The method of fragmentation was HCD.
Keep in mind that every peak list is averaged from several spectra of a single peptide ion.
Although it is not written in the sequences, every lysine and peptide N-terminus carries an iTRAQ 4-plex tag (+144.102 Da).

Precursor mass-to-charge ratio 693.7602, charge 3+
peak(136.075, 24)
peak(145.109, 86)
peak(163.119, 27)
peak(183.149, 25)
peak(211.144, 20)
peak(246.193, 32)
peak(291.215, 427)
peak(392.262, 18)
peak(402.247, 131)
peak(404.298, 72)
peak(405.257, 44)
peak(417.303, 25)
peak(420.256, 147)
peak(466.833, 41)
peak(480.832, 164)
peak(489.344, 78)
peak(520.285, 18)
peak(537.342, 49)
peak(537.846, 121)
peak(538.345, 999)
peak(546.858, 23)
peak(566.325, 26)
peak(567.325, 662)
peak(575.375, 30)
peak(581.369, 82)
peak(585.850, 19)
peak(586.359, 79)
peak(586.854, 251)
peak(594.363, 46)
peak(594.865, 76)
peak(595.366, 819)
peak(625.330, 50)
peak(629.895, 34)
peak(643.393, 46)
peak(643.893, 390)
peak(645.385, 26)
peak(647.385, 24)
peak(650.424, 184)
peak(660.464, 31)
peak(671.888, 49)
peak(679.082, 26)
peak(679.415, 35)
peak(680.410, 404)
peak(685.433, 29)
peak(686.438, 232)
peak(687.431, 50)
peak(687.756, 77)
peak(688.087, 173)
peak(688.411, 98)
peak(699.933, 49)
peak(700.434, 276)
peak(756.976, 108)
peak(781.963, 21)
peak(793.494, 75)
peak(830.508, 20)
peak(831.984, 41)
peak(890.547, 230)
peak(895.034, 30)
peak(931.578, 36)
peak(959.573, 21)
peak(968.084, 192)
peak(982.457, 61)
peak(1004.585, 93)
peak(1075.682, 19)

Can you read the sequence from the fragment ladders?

The uncharged mass of the precursor at m/z 693.7602 (3+) is 2078.259 Da.

Stepping through the y ions from the C-terminus, beginning from water plus a proton (19.018):
y1 291.215: +272.197 = K(+144.10)
y2 420.256: +129.041 = E
y3 567.325: +147.069 = F
y4 680.410: +113.085 = L/I
y5 793.494: +113.084 = L/I
y6 890.547: +97.053 = P
y7 1004.585: +114.038 = N
Whole peptide (MH+) minus the last y ion: 1074.68 = a gap of unknown composition

Series: b; read from: N-terminus; start: a proton (1.007):
b1 417.303: +416.296 = K(+144.10) with the terminal +144.10
b3 575.375: +158.072 = a gap that may be A + S, or G + T (this step gives no order)
b ion 1075.682: +500.307 = a gap of unknown composition

That gives K<158.072><500.307>NPLLFEK; these steps do not settle the rest. I and L are not distinguished.

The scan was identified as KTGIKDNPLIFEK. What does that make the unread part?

158.072 Da is TG, whose residues add up to 158.069.
500.307 Da is IK(+144.10)D, whose residues add up to 500.308.
Total: 2078.259 Da calculated, 2078.259 Da from the precursor.

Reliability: firm
Ions assigned: 145.11 -> tag ion, 183.15 -> internal PL-CO, 211.14 -> internal PL, 291.22 -> y1, 402.25 -> y2-H2O, 417.30 -> b1, 420.26 -> y2, 480.83 -> b5++, 538.35 -> b6++, 567.33 -> y3, 575.38 -> b3, 586.36 -> b7-H2O++, 586.85 -> b7-NH3++, 595.37 -> b7++, 643.89 -> b8++, 680.41 -> y4, 687.76 -> prec-H2O+++, 688.09 -> prec-NH3+++, 688.41 -> prec-NH3+++ iso1, 700.43 -> b9++, 756.98 -> b10++, 793.49 -> y5, 830.51 -> b11++, 831.98 -> y12++, 890.55 -> y6, 895.03 -> b12++, 1004.59 -> y7, 1075.68 -> b6